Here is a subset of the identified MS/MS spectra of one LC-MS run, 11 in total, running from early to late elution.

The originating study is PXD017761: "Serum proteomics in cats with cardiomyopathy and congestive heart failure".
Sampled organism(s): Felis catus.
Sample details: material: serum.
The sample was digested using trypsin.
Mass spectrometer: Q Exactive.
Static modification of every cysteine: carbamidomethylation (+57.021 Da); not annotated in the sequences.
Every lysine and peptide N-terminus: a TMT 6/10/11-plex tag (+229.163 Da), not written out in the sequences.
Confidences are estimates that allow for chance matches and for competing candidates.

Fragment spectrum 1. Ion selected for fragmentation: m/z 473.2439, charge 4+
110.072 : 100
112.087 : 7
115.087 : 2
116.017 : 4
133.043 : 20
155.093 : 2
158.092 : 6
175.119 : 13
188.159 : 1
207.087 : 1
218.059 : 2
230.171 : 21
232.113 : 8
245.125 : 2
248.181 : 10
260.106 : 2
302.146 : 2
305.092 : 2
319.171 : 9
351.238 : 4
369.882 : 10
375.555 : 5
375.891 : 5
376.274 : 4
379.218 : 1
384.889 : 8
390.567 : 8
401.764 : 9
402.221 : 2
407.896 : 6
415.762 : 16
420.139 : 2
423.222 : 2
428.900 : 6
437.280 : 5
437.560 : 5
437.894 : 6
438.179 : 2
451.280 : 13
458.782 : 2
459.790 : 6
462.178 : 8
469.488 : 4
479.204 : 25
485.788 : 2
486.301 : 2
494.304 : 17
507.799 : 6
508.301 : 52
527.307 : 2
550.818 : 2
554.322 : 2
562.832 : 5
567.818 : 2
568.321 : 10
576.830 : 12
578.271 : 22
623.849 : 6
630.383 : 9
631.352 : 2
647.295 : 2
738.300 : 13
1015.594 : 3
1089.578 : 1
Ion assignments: [(175.119, "y1 +R"), (319.171, "y3 +GS"), (479.204, "y4 +C"), (578.271, "y5 +V"), (738.300, "y6 +C"), (438.179, "y7^2 +H"), (351.238, "b2^2 +KN"), (415.762, "b3^2 +E"), (451.280, "b4^2 +A"), (1015.594, "b5 +N"), (508.301, "b5^2"), (576.830, "b6^2 +H"), (384.889, "b6^3"), (158.092, "y1-17"), (245.125, "y2-17"), (302.146, "y3-17"), (462.178, "y4-17"), (567.818, "b6-18^2"), (568.321, "b6-17^2"), (218.059, "internal CG"), (232.113, "internal CV-28"), (260.106, "internal CV"), (305.092, "internal CGS"), (420.139, "internal CVC"), (110.072, "Imm-H"), (112.087, "Imm-R-17"), (133.043, "Imm-C(cam)"), (230.171, "tag ion")]
Best match: KNEANHCVCGSR [99%]
PTMs: only the fixed ones
Error: +3.3 ppm
Explained intensity: 70%
From protein: Pregnancy zone protein-like (PZP, A0ABI7YCX2)
Residues: 848-859

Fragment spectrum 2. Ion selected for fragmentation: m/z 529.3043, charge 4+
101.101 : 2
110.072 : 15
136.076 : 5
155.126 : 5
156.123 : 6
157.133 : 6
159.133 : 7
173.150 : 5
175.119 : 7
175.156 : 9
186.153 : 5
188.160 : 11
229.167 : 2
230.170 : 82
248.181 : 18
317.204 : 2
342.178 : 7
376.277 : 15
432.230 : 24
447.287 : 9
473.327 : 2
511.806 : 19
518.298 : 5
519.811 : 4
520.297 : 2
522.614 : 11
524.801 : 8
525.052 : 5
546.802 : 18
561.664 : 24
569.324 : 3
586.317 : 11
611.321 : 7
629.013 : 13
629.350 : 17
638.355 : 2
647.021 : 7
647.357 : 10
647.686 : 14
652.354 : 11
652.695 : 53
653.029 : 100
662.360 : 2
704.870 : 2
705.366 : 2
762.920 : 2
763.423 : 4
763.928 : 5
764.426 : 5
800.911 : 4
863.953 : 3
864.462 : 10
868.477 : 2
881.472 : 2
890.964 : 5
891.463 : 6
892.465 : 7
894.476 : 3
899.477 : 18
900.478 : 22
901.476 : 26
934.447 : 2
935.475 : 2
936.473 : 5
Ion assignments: [(376.277, "y1 +K"), (447.287, "y3^2 +CK"), (511.806, "y4^2 +E"), (569.324, "y5^2 +D"), (561.664, "y8^3 +TSK"), (317.204, "b1 +S"), (432.230, "b2 +D"), (546.802, "b6^2"), (611.321, "b7^2 +E"), (524.801, "precursor-18^4"), (525.052, "precursor-17^4"), (230.170, "tag ion")]
Best match: SDTSKDECKK [99%]
PTMs: only the fixed ones
Error: +1.0 ppm
Explained intensity: 30%
From protein: Serotransferrin (TF, A0ABI7XZV6)
Residues: 356-365

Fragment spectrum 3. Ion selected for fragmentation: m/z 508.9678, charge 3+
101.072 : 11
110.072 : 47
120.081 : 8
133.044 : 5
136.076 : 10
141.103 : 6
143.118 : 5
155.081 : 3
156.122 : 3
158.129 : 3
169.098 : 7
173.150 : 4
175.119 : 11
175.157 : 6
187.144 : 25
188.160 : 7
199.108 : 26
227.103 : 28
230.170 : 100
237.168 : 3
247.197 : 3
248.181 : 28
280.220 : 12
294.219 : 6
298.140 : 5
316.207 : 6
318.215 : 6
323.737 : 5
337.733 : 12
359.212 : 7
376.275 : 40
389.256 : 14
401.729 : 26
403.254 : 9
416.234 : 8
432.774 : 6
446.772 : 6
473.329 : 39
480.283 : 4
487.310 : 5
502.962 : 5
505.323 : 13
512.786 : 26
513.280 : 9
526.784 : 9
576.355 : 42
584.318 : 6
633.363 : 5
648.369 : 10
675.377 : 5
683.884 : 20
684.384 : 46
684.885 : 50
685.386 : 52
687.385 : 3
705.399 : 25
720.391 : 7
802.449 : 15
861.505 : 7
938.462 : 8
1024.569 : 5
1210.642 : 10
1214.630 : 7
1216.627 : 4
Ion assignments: [(376.275, "y1 +K"), (473.329, "y2 +P"), (237.168, "y2^2"), (633.363, "y3 +C"), (720.391, "y4 +S"), (938.462, "y6 +SM"), (294.219, "b1^2 +K"), (337.733, "b2^2 +S"), (403.254, "b3^2 +M"), (446.772, "b4^2 +S"), (526.784, "b5^2 +C"), (502.962, "precursor-18^3"), (133.044, "Imm-C(cam)"), (230.170, "tag ion")]
Best match: KSMSCPK [99%]
PTMs: only the fixed ones
Error: +2.8 ppm
Explained intensity: 27%
From protein: C4a anaphylatoxin (A0ABI7YU38)
Residues: 769-775

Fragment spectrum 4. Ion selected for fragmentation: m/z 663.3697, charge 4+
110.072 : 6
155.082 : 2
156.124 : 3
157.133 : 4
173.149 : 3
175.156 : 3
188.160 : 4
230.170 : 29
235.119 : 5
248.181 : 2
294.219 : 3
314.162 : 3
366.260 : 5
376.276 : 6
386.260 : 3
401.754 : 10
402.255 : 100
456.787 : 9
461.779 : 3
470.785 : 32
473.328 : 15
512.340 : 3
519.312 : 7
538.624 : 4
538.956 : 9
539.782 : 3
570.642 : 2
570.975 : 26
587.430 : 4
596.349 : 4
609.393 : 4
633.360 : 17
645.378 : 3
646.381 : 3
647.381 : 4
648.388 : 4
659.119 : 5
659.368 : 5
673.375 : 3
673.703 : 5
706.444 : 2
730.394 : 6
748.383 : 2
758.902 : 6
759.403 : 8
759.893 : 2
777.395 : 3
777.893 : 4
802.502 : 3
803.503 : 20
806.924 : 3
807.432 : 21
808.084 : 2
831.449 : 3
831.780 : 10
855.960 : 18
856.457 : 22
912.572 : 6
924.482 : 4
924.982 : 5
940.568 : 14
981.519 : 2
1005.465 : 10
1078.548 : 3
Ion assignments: [(376.276, "y1 +K"), (473.328, "y2 +P"), (633.360, "y3 +C"), (748.383, "y4 +D"), (1005.465, "y6 +PC"), (730.394, "y8^2 +PK"), (758.902, "y9^2 +G"), (807.432, "y10^2 +P"), (538.624, "y10^3"), (855.960, "y11^2 +P"), (570.975, "y11^3"), (924.482, "y12^2 +H"), (587.430, "b1 +K"), (294.219, "b1^2"), (803.503, "b3 +TD"), (402.255, "b3^2"), (940.568, "b4 +H"), (470.785, "b4^2"), (519.312, "b5^2 +P"), (596.349, "b7^2 +PG"), (673.375, "b12^3"), (461.779, "b4-18^2"), (912.572, "a4"), (659.119, "precursor-17^4"), (155.082, "internal PG"), (235.119, "internal HP"), (512.340, "internal GPK"), (609.393, "internal PGPK"), (706.444, "internal PPGPK"), (110.072, "Imm-H"), (230.170, "tag ion"), (659.368, "precursor-17^4 13C"), (673.703, "b12^3 13C"), (759.403, "y9^2 13C"), (856.457, "y11^2 13C"), (924.982, "y12^2 13C")]
Best match: KTDHPPGPKPCDCPK [99%]
PTMs: only the fixed ones
Error: -1.7 ppm
Explained intensity: 80%

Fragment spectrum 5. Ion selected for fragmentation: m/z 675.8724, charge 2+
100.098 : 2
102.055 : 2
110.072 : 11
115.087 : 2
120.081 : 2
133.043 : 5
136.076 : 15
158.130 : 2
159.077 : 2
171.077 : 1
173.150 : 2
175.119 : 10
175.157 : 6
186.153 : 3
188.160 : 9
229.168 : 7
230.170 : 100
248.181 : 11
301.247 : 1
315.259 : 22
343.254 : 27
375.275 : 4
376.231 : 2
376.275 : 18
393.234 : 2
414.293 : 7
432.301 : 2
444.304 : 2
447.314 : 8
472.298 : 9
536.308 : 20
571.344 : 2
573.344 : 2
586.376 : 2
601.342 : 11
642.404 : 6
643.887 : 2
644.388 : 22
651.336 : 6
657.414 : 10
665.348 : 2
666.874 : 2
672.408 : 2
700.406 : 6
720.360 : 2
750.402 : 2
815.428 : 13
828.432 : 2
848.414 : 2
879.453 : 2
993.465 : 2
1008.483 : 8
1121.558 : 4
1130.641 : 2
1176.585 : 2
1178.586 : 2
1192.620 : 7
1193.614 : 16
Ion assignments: [(376.275, "y1 +K"), (536.308, "y2 +C"), (651.336, "y3 +D"), (750.402, "y4 +V"), (879.453, "y5 +E"), (1008.483, "y6 +E"), (343.254, "b1 +I"), (472.298, "b2 +E"), (601.342, "b3 +E"), (700.406, "b4 +V"), (815.428, "b5 +D"), (315.259, "a1"), (444.304, "a2"), (573.344, "a3"), (666.874, "precursor-18^2"), (102.055, "Imm-E"), (133.043, "Imm-C(cam)"), (230.170, "tag ion")]
Best match: IEEVDCK [99%]
PTMs: only the fixed ones
Error: +2.7 ppm
Explained intensity: 56%
From protein: Complement component C6 (C6, A0ABI7YTL9)
Residues: 135-141

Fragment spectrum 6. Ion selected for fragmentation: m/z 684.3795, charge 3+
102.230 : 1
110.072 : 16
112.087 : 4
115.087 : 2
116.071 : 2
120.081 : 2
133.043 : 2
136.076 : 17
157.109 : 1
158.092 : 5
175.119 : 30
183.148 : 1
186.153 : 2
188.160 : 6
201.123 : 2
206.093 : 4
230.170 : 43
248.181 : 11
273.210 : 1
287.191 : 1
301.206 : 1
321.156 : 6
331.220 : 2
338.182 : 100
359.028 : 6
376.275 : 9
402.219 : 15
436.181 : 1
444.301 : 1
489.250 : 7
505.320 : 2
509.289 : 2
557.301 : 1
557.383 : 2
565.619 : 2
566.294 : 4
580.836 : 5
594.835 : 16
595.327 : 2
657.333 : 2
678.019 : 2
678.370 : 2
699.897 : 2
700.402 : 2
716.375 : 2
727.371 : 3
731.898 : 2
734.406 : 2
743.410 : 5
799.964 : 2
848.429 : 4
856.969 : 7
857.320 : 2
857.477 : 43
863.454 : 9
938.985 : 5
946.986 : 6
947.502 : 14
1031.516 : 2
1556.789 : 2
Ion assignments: [(175.119, "y1 +R"), (338.182, "y2 +Y"), (566.294, "y4 +ID"), (863.454, "y7 +PIS"), (287.191, "b1 +G"), (402.219, "b2 +D"), (489.250, "b3 +S"), (657.333, "b5 +PA"), (594.835, "b8^2 +SSK"), (699.897, "b10^2 +PI"), (743.410, "b11^2 +S"), (799.964, "b12^2 +I"), (857.477, "b13^2 +D"), (157.109, "y1-18"), (158.092, "y1-17"), (321.156, "y2-17"), (436.181, "y3-17"), (734.406, "b11-18^2"), (678.370, "precursor-18^3"), (201.123, "internal IS"), (112.087, "Imm-R-17"), (136.076, "Imm-Y"), (230.170, "tag ion"), (700.402, "b10^2 13C")]
Best match: GDSPASSKPISIDYR [99%]
PTMs: only the fixed ones
Error: +3.2 ppm
Explained intensity: 71%
From protein: Fibronectin (FN1, A0ABI7ZUC0)
Residues: 1616-1630

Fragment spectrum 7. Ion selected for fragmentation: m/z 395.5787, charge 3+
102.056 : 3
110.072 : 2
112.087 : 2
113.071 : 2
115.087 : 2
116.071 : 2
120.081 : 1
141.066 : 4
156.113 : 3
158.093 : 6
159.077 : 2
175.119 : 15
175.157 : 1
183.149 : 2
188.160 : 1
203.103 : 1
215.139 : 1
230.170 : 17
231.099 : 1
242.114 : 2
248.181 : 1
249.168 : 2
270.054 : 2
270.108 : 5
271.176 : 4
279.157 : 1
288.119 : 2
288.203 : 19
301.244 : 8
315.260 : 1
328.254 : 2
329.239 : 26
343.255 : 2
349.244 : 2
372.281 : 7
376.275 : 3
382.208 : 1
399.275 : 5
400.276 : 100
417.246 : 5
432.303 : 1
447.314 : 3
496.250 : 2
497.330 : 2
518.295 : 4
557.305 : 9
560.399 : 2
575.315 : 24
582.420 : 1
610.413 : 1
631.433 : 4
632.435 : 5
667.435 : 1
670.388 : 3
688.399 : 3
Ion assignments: [(175.119, "y1 +R"), (288.203, "y2 +L"), (417.246, "y3 +E"), (518.295, "y4 +T"), (575.315, "y5 +G"), (688.399, "y6 +L"), (329.239, "b1 +V"), (400.276, "b2 +A"), (497.330, "b3 +P"), (610.413, "b4 +L"), (667.435, "b5 +G"), (158.093, "y1-17"), (271.176, "y2-17"), (557.305, "y5-18"), (279.157, "y5-18^2"), (670.388, "y6-18"), (301.244, "a1"), (372.281, "a2"), (582.420, "a4"), (141.066, "internal GT-18"), (159.077, "internal GT"), (203.103, "internal TE-28"), (231.099, "internal TE"), (270.108, "internal GTE-18"), (288.119, "internal GTE"), (102.056, "Imm-E"), (112.087, "Imm-R-17"), (230.170, "tag ion")]
Best match: VAPLGTELR [99%]
PTMs: only the fixed ones
Error: +1.3 ppm
Explained intensity: 83%
From protein: Apolipoprotein A-I (APOA1, A0ABI7YH13)
Residues: 192-200

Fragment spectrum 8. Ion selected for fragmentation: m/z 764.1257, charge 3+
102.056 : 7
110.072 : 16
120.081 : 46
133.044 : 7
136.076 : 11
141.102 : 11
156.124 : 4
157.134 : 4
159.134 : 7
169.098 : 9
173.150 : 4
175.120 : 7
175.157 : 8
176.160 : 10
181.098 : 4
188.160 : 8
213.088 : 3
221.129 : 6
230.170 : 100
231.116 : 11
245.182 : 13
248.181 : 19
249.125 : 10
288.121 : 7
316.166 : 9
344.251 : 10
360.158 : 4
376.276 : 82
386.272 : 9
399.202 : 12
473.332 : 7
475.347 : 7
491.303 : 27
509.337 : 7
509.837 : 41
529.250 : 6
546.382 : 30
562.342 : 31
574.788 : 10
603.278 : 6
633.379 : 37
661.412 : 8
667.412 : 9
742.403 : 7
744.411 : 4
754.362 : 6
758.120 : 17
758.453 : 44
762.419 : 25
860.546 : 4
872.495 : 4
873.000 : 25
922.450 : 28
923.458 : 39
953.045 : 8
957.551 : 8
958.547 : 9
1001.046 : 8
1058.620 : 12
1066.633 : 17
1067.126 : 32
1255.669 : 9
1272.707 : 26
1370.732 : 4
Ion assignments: [(376.276, "y1 +K"), (475.347, "y2 +V"), (546.382, "y3 +A"), (661.412, "y4 +D"), (509.837, "y5^2 +K"), (667.412, "y8^2 +SLD"), (953.045, "y13^2"), (386.272, "b1 +R"), (957.551, "b6"), (1272.707, "b9 +SLD"), (873.000, "b11^2 +KD"), (1255.669, "b9-17"), (758.120, "precursor-18^3"), (758.453, "precursor-17^3"), (102.056, "Imm-E"), (230.170, "tag ion"), (958.547, "b6 13C")]
Best match: RSELLESLDKDAVK [99%]
PTMs: only the fixed ones
Error: +1.8 ppm
Explained intensity: 43%
From protein: Pregnancy zone protein-like (PZP, A0ABI7YCX2)
Residues: 1171-1184

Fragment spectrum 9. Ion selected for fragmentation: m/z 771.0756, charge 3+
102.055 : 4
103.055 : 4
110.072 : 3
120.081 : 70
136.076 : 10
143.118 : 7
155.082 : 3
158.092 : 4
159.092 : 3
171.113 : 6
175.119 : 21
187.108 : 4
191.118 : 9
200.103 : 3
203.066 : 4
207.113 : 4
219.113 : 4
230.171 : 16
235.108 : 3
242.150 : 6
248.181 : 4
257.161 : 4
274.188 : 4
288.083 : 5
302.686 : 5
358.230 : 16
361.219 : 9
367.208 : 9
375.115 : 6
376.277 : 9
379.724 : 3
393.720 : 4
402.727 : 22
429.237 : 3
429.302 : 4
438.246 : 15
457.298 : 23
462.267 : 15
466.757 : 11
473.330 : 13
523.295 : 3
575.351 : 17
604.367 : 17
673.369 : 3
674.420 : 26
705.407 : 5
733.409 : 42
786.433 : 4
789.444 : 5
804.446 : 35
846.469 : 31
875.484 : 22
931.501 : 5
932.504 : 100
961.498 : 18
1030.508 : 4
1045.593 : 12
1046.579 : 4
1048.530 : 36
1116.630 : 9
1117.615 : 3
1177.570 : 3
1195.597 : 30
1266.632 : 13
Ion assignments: [(175.119, "y1 +R"), (274.188, "y2 +V"), (361.219, "y3 +S"), (462.267, "y4 +T"), (575.351, "y5 +L"), (674.420, "y6 +V"), (789.444, "y7 +D"), (846.469, "y8 +G"), (961.498, "y9 +D"), (1048.530, "y10 +S"), (1195.597, "y11 +F"), (1266.632, "y12 +A"), (358.230, "b1 +Q"), (457.298, "b2 +V"), (604.367, "b3 +F"), (733.409, "b4 +E"), (804.446, "b5 +A"), (875.484, "b6 +A"), (932.504, "b7 +G"), (1045.593, "b8 +L"), (1116.630, "b9 +A"), (158.092, "y1-17"), (257.161, "y2-17"), (1030.508, "y10-18"), (786.433, "b5-18"), (429.302, "a2"), (143.118, "internal GL-28"), (171.113, "internal GL"), (187.108, "internal SV"), (191.118, "internal AF-28"), (200.103, "internal AAG"), (203.066, "internal SD"), (207.113, "internal FS-28"), (219.113, "internal AF"), (235.108, "internal FS"), (242.150, "internal AGL"), (288.083, "internal DGD"), (375.115, "internal SDGD"), (429.237, "internal DVLT"), (102.055, "Imm-E"), (120.081, "Imm-F"), (230.171, "tag ion")]
Best match: QVFEAAGLAFSDGDVLTSVR [99%]
PTMs: only the fixed ones
Error: -0.4 ppm
Explained intensity: 82%
From protein: C4a anaphylatoxin (A0ABI7YU38)
Residues: 749-768

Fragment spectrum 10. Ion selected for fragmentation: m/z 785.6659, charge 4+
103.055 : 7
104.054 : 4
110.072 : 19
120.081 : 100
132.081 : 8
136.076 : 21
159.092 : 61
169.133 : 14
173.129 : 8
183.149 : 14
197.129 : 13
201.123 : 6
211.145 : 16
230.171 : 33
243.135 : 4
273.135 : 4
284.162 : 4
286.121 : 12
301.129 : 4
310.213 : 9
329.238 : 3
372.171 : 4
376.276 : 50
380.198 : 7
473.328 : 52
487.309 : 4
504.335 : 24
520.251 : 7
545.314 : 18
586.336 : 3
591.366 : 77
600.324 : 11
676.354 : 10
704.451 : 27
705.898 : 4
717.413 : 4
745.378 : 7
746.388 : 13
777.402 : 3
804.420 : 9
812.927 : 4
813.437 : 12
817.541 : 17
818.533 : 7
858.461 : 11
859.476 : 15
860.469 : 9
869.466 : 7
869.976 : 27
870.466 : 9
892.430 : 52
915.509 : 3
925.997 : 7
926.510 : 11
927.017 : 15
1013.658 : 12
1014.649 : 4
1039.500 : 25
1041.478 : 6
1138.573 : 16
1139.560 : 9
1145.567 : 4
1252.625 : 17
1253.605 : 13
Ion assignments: [(376.276, "y1 +K"), (504.335, "y2 +Q"), (591.366, "y3 +S"), (704.451, "y4 +I"), (817.541, "y5 +L"), (1013.658, "y7 +PV"), (545.314, "b3 +TVD"), (676.354, "b4 +M"), (777.402, "b5 +T"), (892.430, "b6 +D"), (1039.500, "b7 +F"), (1138.573, "b8 +V"), (487.309, "y2-17"), (169.133, "internal PV-28"), (173.129, "internal SL-28"), (197.129, "internal PV"), (201.123, "internal SL"), (273.135, "internal NW-28"), (284.162, "internal SPV"), (301.129, "internal NW"), (310.213, "internal PVL"), (104.054, "Imm-M"), (120.081, "Imm-F"), (159.092, "Imm-W"), (230.171, "tag ion")]
Best match: TVDMTDFVNWATSLNDSPVLISQK [99%]
PTMs: only the fixed ones
Error: +1.0 ppm
Explained intensity: 59%
From protein: Complement component C9 (C9, A0ABI8A5A3)
Residues: 454-477

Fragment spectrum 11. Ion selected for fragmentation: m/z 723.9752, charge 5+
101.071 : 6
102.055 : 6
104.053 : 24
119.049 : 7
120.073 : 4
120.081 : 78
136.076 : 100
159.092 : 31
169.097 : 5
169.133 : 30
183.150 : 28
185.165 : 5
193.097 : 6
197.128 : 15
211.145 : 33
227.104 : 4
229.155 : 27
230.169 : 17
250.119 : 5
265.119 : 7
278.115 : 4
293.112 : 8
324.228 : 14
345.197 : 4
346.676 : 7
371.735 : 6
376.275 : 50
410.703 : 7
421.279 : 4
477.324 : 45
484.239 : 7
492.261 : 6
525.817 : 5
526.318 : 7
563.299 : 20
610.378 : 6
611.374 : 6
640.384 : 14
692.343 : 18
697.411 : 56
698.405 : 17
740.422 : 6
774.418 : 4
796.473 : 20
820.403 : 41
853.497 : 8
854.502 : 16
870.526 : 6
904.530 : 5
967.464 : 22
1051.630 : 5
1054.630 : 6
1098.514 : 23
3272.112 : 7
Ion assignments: [(376.275, "y1 +K"), (477.324, "y2 +T"), (640.384, "y3 +Y"), (697.411, "y4 +G"), (796.473, "y5 +V"), (345.197, "b1 +D"), (492.261, "b2 +F"), (563.299, "b3 +A"), (692.343, "b4 +E"), (820.403, "b5 +Q"), (967.464, "b6 +F"), (1098.514, "b7 +M"), (169.097, "internal AP"), (183.150, "internal PL-28"), (211.145, "internal PL"), (250.119, "internal NY-28"), (265.119, "internal YT"), (278.115, "internal NY"), (293.112, "internal YE"), (324.228, "internal LPL"), (421.279, "internal PLPL"), (101.071, "Imm-Q"), (102.055, "Imm-E"), (104.053, "Imm-M"), (120.081, "Imm-F"), (136.076, "Imm-Y"), (230.169, "tag ion")]
Best match: DFAEQFMYEYSINYGQAPLPLLVGYTK [90%]
PTMs: only the fixed ones
Error: -0.5 ppm
Explained intensity: 72%
From protein: Vitamin D-binding protein (GC, A0ABI7XRM3)
Residues: 154-180